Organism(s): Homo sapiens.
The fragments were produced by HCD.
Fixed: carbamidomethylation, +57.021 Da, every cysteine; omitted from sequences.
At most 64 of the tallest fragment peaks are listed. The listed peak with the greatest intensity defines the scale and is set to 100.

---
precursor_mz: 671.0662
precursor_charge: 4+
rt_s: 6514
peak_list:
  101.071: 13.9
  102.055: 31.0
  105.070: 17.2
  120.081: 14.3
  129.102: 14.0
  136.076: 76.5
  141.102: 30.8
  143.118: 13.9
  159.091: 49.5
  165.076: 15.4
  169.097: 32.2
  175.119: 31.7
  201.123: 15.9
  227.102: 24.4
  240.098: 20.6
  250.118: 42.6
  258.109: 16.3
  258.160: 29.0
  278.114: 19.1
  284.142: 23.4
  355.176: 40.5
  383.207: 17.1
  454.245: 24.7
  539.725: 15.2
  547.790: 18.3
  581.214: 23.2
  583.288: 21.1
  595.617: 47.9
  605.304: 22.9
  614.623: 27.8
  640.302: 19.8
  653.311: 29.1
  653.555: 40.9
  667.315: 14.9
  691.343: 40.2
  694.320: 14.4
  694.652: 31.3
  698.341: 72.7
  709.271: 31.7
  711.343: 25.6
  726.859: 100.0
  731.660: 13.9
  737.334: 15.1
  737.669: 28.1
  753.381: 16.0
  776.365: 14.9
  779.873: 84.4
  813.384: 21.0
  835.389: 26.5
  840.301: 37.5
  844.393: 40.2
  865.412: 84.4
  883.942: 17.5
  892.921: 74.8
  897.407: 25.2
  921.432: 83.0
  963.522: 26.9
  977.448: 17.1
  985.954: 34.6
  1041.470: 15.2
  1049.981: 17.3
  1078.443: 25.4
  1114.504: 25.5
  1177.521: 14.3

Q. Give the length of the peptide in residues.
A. 21 residues long.

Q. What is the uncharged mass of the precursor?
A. 2680.236 Da, the result of (m/z minus 1.00728) times 4.

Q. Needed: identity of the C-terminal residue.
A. R, that is, arginine.

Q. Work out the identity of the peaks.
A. 175.119 -> y1 | 547.790 -> y8^2 | 605.304 -> y9^2 | 698.341 -> y10^2 | 779.873 -> y11^2 | 844.393 -> y12^2 | 892.921 -> y13^2 | 595.617 -> y13^3 | 921.432 -> y14^2 | 614.623 -> y14^3 | 985.954 -> y15^2 | 1049.981 -> y16^2 | 1114.504 -> y17^2 | 776.365 -> y18^3 | 169.097 -> b2 | 355.176 -> b3 | 454.245 -> b4 | 583.288 -> b5 | 711.343 -> b6 | 897.407 -> b8 | 835.389 -> y12-H2O^2 | 1041.470 -> y16-NH3^2 | 694.320 -> b6-NH3 | 141.102 -> a2 | 227.102 -> internal PE | 240.098 -> internal EQ-H2O | 250.118 -> internal NY-CO | 258.109 -> internal EQ | 278.114 -> internal NY | 383.207 -> internal PWV | 101.071 -> Q immonium | 102.055 -> E immonium | 136.076 -> Y immonium | 159.091 -> W immonium

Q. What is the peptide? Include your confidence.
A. APWVEQEGPEYWDRETQNYKR [98%]